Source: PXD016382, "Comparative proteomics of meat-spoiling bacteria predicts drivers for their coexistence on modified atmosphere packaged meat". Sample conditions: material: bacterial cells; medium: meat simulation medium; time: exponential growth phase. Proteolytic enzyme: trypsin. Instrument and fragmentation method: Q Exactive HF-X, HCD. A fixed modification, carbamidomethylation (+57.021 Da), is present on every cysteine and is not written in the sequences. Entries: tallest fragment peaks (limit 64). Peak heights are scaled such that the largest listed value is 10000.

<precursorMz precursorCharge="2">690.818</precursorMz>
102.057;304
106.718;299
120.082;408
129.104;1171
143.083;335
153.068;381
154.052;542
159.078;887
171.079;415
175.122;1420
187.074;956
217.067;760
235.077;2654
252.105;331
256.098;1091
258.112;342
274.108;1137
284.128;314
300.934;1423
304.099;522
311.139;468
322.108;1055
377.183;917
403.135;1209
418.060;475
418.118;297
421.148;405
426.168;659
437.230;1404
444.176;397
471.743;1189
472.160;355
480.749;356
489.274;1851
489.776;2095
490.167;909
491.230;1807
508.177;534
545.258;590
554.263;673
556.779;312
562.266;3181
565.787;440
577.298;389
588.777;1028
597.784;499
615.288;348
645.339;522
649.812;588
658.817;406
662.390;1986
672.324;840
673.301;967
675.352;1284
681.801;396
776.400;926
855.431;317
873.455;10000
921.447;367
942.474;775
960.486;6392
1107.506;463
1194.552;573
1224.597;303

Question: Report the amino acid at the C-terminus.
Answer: Arginine (R).

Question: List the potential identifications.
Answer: GESM(ox)SPTLANSDR - 99%

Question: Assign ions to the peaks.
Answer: 102.057 = immonium E | 159.078 = a2 | 175.122 = y1 | 187.074 = b2 | 217.067 = internal SM(ox)-H2O | 235.077 = internal SM(ox) | 256.098 = b3-H2O | 274.108 = b3 | 304.099 = internal SM(ox)S-H2O | 322.108 = internal SM(ox)S | 377.183 = y3 | 403.135 = b4-H2O | 421.148 = b4 | 437.230 = y8 2+ | 444.176 = b5-CH4SO | 471.743 = y9-H2O 2+ | 480.749 = y9 2+ | 490.167 = b5-H2O | 491.230 = y4 | 508.177 = b5 | 545.258 = y10-H2O 2+ | 554.263 = y10 2+ | 562.266 = y5 | 565.787 = y11-CH4SO 2+ | 588.777 = y11-H2O 2+ | 597.784 = y11 2+ | 658.817 = parent-CH4SO 2+ | 675.352 = y6 | 776.400 = y7 | 873.455 = y8 | 942.474 = y9-H2O | 960.486 = y9 | 1194.552 = y11

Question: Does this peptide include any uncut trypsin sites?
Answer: No site was missed.